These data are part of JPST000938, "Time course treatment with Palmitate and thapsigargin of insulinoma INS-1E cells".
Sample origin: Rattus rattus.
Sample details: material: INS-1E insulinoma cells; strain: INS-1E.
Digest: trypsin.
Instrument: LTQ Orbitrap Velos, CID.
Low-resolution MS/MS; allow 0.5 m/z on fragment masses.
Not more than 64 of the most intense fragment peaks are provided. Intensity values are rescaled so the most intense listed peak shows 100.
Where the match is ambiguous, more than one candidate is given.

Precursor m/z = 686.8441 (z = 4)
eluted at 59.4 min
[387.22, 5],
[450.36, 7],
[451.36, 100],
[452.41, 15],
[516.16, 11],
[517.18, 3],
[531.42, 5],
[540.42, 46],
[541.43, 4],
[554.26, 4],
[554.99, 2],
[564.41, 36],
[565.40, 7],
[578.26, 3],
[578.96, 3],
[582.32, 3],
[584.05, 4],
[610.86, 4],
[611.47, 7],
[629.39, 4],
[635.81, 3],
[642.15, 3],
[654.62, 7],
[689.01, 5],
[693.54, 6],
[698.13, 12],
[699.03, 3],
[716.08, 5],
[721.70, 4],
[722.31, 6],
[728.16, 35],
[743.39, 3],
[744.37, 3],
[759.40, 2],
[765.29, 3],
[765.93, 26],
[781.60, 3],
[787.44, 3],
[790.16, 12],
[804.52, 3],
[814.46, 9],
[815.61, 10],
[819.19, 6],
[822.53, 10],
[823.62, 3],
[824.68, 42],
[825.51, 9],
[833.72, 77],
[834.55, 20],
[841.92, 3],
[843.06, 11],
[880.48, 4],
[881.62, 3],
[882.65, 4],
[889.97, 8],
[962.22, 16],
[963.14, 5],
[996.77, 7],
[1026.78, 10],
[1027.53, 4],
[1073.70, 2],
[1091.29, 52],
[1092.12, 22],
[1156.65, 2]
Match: (+42.01)-M(+15.99)EVPRLDHALSSPSSPC(+57.02)EEIK(+304.21)
Confidence: 0.99
Monoisotopic mass: 2743.3464 Da; Matched intensity: 64%; Order not shown by the fragments: M1-L10, P13-S14, P16-C17
Fragment annotation: y1 at 451.36, y1 iso1 at 452.41, y6++ at 540.42, y2 at 564.41, y2 iso1 at 565.40, b10++ at 610.86, y3 at 693.54, b12++ at 698.13, b19+++ at 728.16, b14++ at 790.16, y4-H2O at 804.52, y4 at 822.53, y4 iso1 at 823.62, b15-H2O++ at 824.68, b15++ at 833.72, b17++ at 962.22, b18++ at 1026.78, b19++ at 1091.29